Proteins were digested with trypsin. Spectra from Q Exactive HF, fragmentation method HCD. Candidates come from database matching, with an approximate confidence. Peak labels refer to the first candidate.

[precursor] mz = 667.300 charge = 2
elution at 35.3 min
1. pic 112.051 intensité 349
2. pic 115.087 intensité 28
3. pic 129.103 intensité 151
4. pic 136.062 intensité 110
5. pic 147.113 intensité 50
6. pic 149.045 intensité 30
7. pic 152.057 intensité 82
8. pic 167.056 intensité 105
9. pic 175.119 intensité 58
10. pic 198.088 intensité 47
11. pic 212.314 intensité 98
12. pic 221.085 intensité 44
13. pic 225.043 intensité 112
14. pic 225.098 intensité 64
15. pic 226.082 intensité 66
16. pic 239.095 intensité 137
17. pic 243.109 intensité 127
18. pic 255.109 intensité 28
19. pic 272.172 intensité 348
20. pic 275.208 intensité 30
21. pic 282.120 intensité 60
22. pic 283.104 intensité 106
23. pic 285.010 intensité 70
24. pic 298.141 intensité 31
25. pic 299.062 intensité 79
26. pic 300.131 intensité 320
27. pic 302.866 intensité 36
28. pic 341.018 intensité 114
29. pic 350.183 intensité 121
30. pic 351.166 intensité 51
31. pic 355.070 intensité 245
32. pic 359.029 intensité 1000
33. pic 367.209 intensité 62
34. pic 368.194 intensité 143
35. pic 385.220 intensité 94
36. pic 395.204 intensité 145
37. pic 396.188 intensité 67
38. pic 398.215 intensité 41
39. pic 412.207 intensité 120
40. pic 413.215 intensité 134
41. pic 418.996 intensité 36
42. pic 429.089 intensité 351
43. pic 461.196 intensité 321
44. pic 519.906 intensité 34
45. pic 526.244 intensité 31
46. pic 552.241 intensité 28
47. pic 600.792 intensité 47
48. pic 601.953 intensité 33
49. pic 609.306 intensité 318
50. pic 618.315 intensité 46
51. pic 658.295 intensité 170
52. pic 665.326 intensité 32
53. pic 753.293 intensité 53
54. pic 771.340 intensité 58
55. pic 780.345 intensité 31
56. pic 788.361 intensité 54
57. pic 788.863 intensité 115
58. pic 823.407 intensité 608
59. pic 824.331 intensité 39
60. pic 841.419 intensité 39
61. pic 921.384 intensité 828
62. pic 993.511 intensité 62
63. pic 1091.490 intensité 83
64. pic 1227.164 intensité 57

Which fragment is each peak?
175.12 [y1] | 225.10 [b2-18] | 226.08 [b2-17] | 243.11 [b2] | 272.17 [y2] | 282.12 [b3-18] | 283.10 [b3-17] | 298.14 [internal PAE] | 300.13 [b3] | 385.22 [a4] | 395.20 [b4-18] | 396.19 [b4-17] | 398.22 [y4-98] | 412.21 [y8-98(2+)] | 413.22 [b4] | 461.20 [y8(2+)] | 618.32 [p-98(2+)] | 658.30 [p-18(2+)] | 753.29 [y6] | 823.41 [y8-98] | 824.33 [y7] | 921.38 [y8] | 993.51 [y10-98] | 1091.49 [y10]

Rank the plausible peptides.
QNGLPAEQGS[Phospho]PR
Probability correct: 99%

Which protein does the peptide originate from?
Spectrin beta chain, non-erythrocytic 1 (SPTBN1, Q01082), residues 2129 to 2140.

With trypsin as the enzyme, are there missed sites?
Missed cleavages: none.